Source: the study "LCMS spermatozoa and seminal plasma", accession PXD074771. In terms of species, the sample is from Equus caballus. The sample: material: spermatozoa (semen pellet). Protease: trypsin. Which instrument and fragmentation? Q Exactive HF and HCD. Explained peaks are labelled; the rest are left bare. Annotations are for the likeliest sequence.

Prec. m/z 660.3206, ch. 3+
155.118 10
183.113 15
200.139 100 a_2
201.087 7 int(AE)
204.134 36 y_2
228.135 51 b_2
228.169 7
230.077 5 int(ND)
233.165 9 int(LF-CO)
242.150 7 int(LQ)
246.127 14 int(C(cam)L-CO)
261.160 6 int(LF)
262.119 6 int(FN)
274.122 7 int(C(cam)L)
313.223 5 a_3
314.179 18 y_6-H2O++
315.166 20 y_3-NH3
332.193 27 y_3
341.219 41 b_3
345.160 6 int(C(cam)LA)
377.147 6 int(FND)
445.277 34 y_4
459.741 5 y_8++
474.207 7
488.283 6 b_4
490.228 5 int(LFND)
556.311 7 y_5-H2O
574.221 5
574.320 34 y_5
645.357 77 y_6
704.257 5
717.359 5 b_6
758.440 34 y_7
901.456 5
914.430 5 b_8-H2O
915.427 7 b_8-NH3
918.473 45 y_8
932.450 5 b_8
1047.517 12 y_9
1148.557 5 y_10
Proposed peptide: NLLFNDNTEC(cam)LAELQGK
Estimated probability: 99%
Lower-ranked matches: none close
Mods: carbamidomethylation on C10 | Calculated mass: 1977.9466 Da | Mass error: -3.3 ppm | Backbone bonds with an ion: 13 of 16 | Source protein: Lactotransferrin (LTF, O77811) | Taxon: Equus caballus | Observed mass: 1977.940 Da | Order taken from the database: N1-L2, N5-D6, G16-K17